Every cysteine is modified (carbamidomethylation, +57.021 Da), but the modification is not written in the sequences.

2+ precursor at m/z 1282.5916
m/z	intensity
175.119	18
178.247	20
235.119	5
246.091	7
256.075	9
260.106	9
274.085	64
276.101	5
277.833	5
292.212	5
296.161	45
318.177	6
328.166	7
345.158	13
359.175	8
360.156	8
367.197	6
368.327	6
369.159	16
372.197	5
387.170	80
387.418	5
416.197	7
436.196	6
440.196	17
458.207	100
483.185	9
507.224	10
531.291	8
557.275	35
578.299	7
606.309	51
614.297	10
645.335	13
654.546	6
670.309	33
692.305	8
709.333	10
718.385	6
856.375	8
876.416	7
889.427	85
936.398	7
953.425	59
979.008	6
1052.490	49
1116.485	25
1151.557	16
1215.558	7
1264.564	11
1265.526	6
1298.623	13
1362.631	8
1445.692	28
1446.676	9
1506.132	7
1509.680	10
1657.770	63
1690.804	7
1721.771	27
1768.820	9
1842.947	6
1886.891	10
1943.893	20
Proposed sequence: [Acetyl]-ACIAVGTQPDFFVYPGEPHNM[Oxidation]R (highly likely)
Precursor mass error: +2.4 ppm
Intensity explained: 79%
Cleavages seen: 15 of 21
Peak annotations: 458.207 -> b4 | 889.427 -> y8-CH4SO | 387.170 -> b3 | 274.085 -> b2 | 1657.770 -> y14-CH4SO | 953.425 -> y8 | 606.309 -> y5-CH4SO | 1052.490 -> y9-CH4SO | 557.275 -> b5 | 670.309 -> y5 | 1445.692 -> y12-CH4SO | 1721.771 -> y14 | 1116.485 -> y9 | 1943.893 -> y17-CH4SO | 175.119 -> y1 | 440.196 -> b4-H2O | 1151.557 -> y10-CH4SO | 369.159 -> b3-H2O | 1298.623 -> y11-CH4SO | 345.158 -> CIA internal | 1886.891 -> y16-CH4SO | 1509.680 -> y12 | 507.224 -> PDFF internal | 614.297 -> b6 | 256.075 -> b2-H2O | 359.175 -> a3 | 1362.631 -> y11 | 360.156 -> PDF internal | 856.375 -> y7 | 246.091 -> a2 | 1690.804 -> b15-H2O | 936.398 -> y8-NH3 | 1215.558 -> y10 | 436.196 -> y3 | 372.197 -> y3-CH4SO | 235.119 -> PH internal

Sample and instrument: Source organism: Prevotella intermedia ATCC 25611 = DSM 20706. For digestion, trypsin was used. The instrument used was Orbitrap Fusion Lumos.